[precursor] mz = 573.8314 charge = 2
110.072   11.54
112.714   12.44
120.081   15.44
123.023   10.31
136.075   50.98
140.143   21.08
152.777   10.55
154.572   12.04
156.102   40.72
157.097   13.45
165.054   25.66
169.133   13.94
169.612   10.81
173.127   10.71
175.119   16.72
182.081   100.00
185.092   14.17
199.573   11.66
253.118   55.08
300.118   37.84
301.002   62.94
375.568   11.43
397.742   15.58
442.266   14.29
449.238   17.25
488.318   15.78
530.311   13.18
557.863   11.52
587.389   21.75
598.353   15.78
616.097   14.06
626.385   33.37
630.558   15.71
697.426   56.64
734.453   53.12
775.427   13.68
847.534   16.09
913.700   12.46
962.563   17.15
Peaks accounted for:
ion	m/z
y(1)	175.119
y(3)	488.318
y(4)	587.389
y(5)	734.453
y(6)	847.534
y(7)	962.563
y(8)++	530.311
b(2)	185.092
b(3)	300.118
a(2)	157.097
Imm-F	120.081
Matches:
- SPDLFVK[+72.0211]LR: highly likely
Modifications: lactylation on K7
Molecular formula: C53H87N13O15
Precursor error: +3.3 ppm
Intensity explained: 25%
Order taken from the database: K7-L8

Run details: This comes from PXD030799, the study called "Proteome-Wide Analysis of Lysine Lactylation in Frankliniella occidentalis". The sample was prepared from Frankliniella sp. BIOUG14947-G11. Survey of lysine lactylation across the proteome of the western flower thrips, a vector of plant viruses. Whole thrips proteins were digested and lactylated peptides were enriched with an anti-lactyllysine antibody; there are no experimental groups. The sample: material: whole insect; extract: anti-lactyllysine immunoaffinity enrichment. Cleaved with trypsin. Mass spectrometer Q Exactive HF, fragmentation HCD.